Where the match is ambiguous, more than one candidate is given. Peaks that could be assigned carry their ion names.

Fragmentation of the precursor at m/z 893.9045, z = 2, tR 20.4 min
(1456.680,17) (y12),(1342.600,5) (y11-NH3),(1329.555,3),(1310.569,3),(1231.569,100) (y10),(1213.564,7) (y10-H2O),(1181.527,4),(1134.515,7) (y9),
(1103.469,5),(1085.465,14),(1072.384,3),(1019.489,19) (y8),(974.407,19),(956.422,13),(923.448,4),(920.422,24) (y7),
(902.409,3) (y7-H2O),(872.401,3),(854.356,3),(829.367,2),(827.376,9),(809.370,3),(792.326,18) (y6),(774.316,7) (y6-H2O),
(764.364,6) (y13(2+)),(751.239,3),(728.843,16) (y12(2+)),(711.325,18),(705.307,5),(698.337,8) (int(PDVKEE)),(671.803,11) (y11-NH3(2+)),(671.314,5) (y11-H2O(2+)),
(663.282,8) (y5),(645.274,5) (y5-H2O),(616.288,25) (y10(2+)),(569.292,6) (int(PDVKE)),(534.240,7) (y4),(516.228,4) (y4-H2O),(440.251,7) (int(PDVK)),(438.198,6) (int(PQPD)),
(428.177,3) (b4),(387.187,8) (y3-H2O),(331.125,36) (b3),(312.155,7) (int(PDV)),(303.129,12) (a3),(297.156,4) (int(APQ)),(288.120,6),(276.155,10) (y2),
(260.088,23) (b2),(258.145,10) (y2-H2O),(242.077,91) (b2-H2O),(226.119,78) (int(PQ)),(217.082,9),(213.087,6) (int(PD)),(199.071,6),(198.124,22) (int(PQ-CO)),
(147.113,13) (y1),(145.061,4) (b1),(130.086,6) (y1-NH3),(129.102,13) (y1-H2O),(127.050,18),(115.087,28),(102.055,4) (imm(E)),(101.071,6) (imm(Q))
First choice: [Carbamyl]-TDAPQPDVKEEEEEK
Estimated confidence: firm
PTMs: carbamylation on the N-terminus | Chemical formula: C73H115N19O33 | Theoretical neutral mass: 1785.7905 Da | Matched intensity: 79% | Protein's organism: Homo sapiens | Measured neutral mass: 1785.794 Da

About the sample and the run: In terms of species, the sample is from Homo sapiens. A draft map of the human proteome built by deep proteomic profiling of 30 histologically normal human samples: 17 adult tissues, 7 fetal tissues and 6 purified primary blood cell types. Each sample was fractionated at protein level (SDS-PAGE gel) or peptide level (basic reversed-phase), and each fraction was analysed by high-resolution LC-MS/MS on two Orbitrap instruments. Sample conditions: clinical group: histologically normal; time: adult; material: adrenal gland; extract: basic reversed-phase peptide fractionation; method: basic reversed-phase fractionation, LTQ Orbitrap Velos; fraction: 13. enzyme=trypsin. Which fragmentation method? HCD.